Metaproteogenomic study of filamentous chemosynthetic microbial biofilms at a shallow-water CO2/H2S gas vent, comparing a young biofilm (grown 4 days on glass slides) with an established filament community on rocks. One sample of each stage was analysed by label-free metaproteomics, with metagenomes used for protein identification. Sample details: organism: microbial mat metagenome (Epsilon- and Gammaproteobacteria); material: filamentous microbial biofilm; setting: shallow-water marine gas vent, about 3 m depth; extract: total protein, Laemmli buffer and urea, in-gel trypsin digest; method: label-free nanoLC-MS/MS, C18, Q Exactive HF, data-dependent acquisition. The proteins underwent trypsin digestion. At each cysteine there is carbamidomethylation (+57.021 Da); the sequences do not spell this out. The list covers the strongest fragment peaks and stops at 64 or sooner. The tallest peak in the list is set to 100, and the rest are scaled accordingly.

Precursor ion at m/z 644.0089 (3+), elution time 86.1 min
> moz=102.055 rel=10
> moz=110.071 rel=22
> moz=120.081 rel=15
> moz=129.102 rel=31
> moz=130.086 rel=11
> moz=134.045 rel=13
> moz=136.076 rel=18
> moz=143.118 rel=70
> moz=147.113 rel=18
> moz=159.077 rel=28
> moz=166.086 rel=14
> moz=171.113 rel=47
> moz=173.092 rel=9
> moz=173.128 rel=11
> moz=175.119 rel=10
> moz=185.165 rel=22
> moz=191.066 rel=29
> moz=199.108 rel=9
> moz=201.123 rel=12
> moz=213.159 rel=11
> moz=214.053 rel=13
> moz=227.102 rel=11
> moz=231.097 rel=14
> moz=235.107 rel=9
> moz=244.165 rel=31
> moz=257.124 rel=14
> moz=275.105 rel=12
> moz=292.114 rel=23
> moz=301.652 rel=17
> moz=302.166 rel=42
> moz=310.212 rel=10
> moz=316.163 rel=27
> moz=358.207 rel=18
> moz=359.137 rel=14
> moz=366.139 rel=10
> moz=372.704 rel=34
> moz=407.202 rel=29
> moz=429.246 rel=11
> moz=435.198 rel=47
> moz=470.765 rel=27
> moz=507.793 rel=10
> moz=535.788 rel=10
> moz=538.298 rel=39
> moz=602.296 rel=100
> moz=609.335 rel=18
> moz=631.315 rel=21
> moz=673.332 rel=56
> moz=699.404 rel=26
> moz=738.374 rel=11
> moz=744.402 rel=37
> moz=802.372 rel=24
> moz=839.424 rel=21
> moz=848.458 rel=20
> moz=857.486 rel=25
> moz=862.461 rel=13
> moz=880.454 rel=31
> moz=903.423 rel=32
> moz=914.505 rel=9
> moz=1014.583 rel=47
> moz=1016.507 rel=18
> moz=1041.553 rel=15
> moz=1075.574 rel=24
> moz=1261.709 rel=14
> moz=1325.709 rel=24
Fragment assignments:
* 602.296 = y5
* 143.118 = a2
* 673.332 = y6
* 435.198 = PEAH internal
* 171.113 = b2
* 538.298 = y5-CH4SO
* 903.423 = y8
* 129.102 = y1-H2O
* 244.165 = y2
* 880.454 = y16²⁺
* 802.372 = y7
* 1325.709 = y12
* 110.071 = imm. H
* 631.315 = PEAHPV internal
* 839.424 = y8-CH4SO
* 848.458 = y16-CH4SO²⁺
* 609.335 = y6-CH4SO
* 1016.507 = y9
* 147.113 = y1
* 358.207 = y3
* 301.652 = y5²⁺
* 359.137 = PM(ox)N internal
* 1261.709 = y12-CH4SO
* 130.086 = y1-NH3
* 738.374 = y7-CH4SO
* 102.055 = imm. E
* 310.212 = PVL internal
* 914.505 = b9
Sequences that fit:
1. VAPEAHPVLLTEAPM(ox)NPK (secure)
Modified residues: oxidation on M15
Formula: C86H140N22O26S
Precursor error: +1.0 ppm
Backbone bonds with an ion: 10 of 17
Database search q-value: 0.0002
Neutral mass: 1929.005 Da